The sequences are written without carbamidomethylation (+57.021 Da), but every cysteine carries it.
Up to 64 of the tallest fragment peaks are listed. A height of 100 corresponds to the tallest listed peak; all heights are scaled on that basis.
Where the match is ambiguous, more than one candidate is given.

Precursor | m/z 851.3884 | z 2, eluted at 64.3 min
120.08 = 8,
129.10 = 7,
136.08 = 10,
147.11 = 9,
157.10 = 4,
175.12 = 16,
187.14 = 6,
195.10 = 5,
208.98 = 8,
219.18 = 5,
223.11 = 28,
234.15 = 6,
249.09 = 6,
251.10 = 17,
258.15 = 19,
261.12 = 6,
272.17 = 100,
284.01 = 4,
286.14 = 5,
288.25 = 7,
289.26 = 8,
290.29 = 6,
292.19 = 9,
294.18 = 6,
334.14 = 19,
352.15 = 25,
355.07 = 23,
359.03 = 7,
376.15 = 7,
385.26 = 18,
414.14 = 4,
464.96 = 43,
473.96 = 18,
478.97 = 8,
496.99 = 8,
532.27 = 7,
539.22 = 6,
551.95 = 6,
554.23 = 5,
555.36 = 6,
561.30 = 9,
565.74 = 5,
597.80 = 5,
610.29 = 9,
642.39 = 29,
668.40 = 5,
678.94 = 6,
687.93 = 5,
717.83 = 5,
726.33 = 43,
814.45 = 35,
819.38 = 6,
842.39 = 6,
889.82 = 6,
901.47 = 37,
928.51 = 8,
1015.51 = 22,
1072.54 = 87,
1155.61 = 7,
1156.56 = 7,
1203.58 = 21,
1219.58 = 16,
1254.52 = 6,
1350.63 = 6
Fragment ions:
175.12  y1
272.17  y2
385.26  y3
555.36  y5
642.39  y6
814.45  y8
901.47  y9
1015.51  y10
1072.54  y11
1219.58  y12
610.29  y12 2+
1350.63  y13
726.33  y14 2+
251.10  b2
352.15  b3
334.14  b3-H2O
223.11  a2
258.15  internal SGL
136.08  imm(Y)
Shortlist:
  SYTMM[Oxidation]GNSGDSGLIPR (likely, 75%)
  SYTM[Oxidation]MGNSGDSGLIPR (unlikely, 25%)

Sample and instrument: Sample origin: Homo sapiens. Protein cleavage by trypsin. The technique used to fragment the peptides was HCD.